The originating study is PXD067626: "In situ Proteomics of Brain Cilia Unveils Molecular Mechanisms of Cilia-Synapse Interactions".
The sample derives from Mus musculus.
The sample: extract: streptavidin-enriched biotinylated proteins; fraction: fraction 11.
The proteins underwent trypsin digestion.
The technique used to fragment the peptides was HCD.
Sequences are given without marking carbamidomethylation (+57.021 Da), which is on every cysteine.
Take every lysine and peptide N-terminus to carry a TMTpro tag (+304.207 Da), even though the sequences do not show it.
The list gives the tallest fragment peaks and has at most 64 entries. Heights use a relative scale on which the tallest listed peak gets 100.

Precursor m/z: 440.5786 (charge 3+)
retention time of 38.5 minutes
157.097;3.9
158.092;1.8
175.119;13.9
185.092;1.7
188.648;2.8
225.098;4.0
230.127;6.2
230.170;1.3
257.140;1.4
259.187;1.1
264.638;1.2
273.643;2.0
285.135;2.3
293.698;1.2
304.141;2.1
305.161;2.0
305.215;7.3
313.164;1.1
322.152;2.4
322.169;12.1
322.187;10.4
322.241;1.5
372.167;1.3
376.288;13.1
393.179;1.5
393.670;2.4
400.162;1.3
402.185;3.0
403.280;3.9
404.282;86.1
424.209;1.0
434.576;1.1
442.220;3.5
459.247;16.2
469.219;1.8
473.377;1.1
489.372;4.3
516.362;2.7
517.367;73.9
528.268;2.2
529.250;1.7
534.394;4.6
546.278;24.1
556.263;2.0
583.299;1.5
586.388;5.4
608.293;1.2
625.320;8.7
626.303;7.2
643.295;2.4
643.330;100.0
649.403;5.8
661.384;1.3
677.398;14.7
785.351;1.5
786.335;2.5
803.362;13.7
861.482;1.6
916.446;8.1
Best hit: VLCPSHFR
Certainty: 0.99
Calculated monoisotopic mass: 1318.7141 Da
Precursor error: -0.1 ppm
Intensity explained: 93%
Cleavages seen: 7 of 7
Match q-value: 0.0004
Protein: Actin-related protein 10 (Actr10, Q9QZB7)
Protein positions: 95-102
Measured neutral mass: 1318.714 Da
Order not shown by the fragments: none
Annotated peaks: 157.097 = int PS-CO, 158.092 = y1-NH3, 175.119 = y1, 185.092 = int PS, 225.098 = int SH, 230.127 = y3^2, 257.140 = int HF-CO, 264.638 = y4-H2O^2, 273.643 = y4^2, 285.135 = int HF, 304.141 = int PSH-H2O, 305.161 = y2-NH3, 305.215 = cleaved tag, 313.164 = y5-H2O^2, 322.152 = int PSH, 322.169 = y5^2, 322.187 = y2, 372.167 = int SHF, 376.288 = a1, 393.179 = y6-H2O^2, 393.670 = y6-NH3^2, 402.185 = y6^2, 404.282 = b1, 434.576 = precursor-H2O^3, 442.220 = y3-NH3, 459.247 = y3, 469.219 = int PSHF, 489.372 = a2, 517.367 = b2, 528.268 = y4-H2O, 529.250 = y4-NH3, 546.278 = y4, 625.320 = y5-H2O, 626.303 = y5-NH3, 643.330 = y5, 649.403 = a3, 677.398 = b3, 785.351 = y6-H2O, 786.335 = y6-NH3, 803.362 = y6, 861.482 = b5, 916.446 = y7